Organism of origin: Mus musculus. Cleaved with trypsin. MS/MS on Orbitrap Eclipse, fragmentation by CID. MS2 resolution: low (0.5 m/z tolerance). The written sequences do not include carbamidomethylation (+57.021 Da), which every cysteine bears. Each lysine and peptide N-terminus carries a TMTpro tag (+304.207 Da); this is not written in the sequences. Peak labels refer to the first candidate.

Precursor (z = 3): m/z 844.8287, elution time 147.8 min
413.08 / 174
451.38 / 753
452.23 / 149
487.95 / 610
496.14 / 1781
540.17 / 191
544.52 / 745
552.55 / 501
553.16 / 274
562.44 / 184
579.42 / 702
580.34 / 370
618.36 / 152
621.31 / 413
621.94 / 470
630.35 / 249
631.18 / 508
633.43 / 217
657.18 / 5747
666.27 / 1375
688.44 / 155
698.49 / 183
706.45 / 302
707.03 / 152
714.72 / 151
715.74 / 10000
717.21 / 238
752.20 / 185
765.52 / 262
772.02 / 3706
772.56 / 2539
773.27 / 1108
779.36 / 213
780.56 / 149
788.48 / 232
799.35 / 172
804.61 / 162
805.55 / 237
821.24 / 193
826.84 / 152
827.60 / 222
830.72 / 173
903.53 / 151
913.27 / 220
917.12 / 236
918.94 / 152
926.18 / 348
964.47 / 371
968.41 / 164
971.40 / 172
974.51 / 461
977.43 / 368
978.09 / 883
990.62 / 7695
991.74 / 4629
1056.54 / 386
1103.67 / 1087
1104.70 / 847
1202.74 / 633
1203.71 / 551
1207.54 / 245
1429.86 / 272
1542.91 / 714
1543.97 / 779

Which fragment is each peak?
451.38 y(1), 579.42 y(2), 765.52 y(3), 990.62 y(5), 496.14 y(5)^2, 1103.67 y(6), 552.55 y(6)^2, 1202.74 y(7), 903.53 b(6), 974.51 b(7), 630.35 b(10)^2, 666.27 b(11)^2, 1429.86 b(12), 715.74 b(12)^2, 1542.91 b(13), 772.02 b(13)^2, 657.18 b(11)-H2O^2, 706.45 b(12)-H2O^2, 452.23 y(1) M+1, 991.74 y(5) M+1, 1104.70 y(6) M+1, 1203.71 y(7) M+1, 1543.97 b(13) M+1

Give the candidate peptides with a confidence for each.
IADLGEALATAVIPQWQK
Confidence in the match: 99%

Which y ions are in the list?
y1, y2, y3, y5, y6 and y7.

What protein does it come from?
Alanine--tRNA ligase, cytoplasmic (Aars1, Q8BGQ7), residues 795 to 812.

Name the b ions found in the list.
b6, b7, b10, b11, b12 and b13.

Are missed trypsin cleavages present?
None.